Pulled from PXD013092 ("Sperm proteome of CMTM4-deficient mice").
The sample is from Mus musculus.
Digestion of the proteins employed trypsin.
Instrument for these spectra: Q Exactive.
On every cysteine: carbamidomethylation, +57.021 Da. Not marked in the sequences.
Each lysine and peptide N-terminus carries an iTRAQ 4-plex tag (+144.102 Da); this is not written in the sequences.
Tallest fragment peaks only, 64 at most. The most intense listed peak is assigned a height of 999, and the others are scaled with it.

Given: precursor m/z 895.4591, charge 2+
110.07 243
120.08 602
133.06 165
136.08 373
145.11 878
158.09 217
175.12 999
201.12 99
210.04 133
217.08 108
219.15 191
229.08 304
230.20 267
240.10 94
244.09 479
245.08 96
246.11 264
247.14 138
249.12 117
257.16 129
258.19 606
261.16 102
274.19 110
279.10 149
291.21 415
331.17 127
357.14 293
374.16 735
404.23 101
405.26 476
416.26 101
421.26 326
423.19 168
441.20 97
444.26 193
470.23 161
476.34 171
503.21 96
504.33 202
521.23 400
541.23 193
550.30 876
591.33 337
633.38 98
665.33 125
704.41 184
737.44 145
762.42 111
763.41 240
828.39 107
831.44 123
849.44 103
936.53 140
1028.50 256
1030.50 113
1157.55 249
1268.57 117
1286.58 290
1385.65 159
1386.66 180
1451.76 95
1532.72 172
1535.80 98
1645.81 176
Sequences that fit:
  LFVEESIYDEFVR: 99%
Modified residues: only the fixed ones | Theoretical neutral mass: 1788.9056 Da | Mass error: -1.1 ppm | Explained intensity: 62% | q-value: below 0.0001
Peak annotations: y1 (175.12) | y2 (274.19) | y3 (421.26) | y4 (550.30) | y5 (665.33) | y6 (828.39) | y8 (1028.50) | y9 (1157.55) | y10 (1286.58) | y11 (1385.65) | y12 (1532.72) | b1 (258.19) | b2 (405.26) | b3 (504.33) | b4 (633.38) | b5 (762.42) | b6 (849.44) | y1-NH3 (158.09) | y2-NH3 (257.16) | y3-NH3 (404.23) | y10-H2O (1268.57) | b6-H2O (831.44) | a1 (230.20) | a3 (476.34) | internal-SI (201.12) | internal-ES (217.08) | internal-FV-CO (219.15) | internal-DE (245.08) | internal-FV (247.14) | internal-YD (279.10) | internal-IYDE (521.23) | F immonium (120.08) | Y immonium (136.08) | cleaved tag (145.11) | y11 iso1 (1386.66)